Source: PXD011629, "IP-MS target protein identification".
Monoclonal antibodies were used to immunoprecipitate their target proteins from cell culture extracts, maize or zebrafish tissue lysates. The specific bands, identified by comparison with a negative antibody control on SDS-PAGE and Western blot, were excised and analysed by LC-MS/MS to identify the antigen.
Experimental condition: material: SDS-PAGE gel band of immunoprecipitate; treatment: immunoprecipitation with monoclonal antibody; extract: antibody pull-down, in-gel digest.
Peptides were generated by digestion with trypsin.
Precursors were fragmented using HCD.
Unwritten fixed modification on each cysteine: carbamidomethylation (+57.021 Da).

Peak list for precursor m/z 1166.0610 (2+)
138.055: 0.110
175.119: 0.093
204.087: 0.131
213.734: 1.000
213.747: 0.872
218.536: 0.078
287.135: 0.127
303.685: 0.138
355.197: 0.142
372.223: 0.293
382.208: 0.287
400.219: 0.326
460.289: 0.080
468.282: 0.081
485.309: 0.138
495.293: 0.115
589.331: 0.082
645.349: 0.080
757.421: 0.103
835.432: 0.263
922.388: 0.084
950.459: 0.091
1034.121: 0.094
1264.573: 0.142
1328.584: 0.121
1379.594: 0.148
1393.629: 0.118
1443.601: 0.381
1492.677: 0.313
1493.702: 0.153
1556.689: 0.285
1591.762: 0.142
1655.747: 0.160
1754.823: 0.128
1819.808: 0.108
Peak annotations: y12 1443.60, b5 400.22, y3-NH3 372.22, b5-H2O 382.21, y13 1556.69, y7-CH4SO 835.43, y14 1655.75, y11-CH4SO 1264.57, y14-CH4SO 1591.76, y15-CH4SO 1754.82, b4 287.14, y11 1328.58, b6-H2O 495.29, b8-H2O 757.42, y1 175.12, y8-CH4SO 950.46, y5 589.33, y4 460.29
Best match: GTGALIYVIDAQDDYM[+15.9949]EALTR (0.90)
PTMs: oxidation on M16
Precursor mass error: -1.1 ppm
Cleavages seen: 9 of 20
Species: Homo sapiens
Precursor neutral mass: 2330.107 Da